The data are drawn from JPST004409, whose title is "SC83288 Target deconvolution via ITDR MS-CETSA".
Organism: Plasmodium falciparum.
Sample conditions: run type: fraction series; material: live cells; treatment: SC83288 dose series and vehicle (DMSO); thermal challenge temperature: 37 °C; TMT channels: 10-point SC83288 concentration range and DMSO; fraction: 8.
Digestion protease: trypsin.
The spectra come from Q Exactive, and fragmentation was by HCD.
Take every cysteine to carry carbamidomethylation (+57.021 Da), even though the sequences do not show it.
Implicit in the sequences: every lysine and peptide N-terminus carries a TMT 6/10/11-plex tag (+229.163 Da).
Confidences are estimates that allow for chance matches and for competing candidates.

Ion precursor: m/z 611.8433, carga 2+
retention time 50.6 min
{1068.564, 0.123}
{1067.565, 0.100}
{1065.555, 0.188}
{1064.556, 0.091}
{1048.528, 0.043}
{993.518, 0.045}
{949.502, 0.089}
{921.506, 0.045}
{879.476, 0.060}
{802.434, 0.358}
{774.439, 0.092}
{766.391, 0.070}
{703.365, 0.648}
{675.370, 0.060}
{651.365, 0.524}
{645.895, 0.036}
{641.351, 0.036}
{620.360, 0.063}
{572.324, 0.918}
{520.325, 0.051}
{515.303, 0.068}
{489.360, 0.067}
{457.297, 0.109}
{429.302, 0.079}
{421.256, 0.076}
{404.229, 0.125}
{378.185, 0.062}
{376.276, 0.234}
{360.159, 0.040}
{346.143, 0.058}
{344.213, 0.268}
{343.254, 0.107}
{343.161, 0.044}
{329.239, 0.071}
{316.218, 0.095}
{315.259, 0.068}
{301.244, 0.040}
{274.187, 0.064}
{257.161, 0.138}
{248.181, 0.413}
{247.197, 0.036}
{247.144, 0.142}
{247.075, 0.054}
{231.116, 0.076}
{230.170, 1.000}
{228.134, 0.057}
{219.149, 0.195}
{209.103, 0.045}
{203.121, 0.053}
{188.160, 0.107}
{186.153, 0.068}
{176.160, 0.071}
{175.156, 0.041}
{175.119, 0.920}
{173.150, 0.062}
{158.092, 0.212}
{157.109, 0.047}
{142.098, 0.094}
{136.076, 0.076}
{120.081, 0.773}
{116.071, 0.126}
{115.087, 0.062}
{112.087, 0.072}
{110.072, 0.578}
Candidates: {"NLDMVFVR": 0.99}
Formula: C52[13C]4H92N13[15N]O14S
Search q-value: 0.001
Protein match: U6 snRNA-associated Sm-like protein LSm3, putative (PF3D7_0819900, C0H4W2)
Protein positions: 72-79
Order not shown by the fragments: none
Annotated peaks: cleaved tag = 230.17; y1 = 175.12; b3 = 572.32; immonium F = 120.08; b4 = 703.37; y5 = 651.37; b5 = 802.43; b1 = 344.21; y1-NH3 = 158.09; int VF-CO = 219.15; int VF = 247.14; y2-NH3 = 257.16; y3-NH3 = 404.23; b2 = 457.30; a1 = 316.22; a5 = 774.44; b6 = 949.50; a2 = 429.30; int MV = 231.12; y3 = 421.26; immonium R-NH3 = 112.09; y6 = 766.39; y2 = 274.19; int MVF = 378.19; y7 = 879.48; a4 = 675.37; int DMV = 346.14; int DM = 247.08; int MV-CO = 203.12; y4 = 520.33; y1-H2O = 157.11; a6 = 921.51; int LDM = 360.16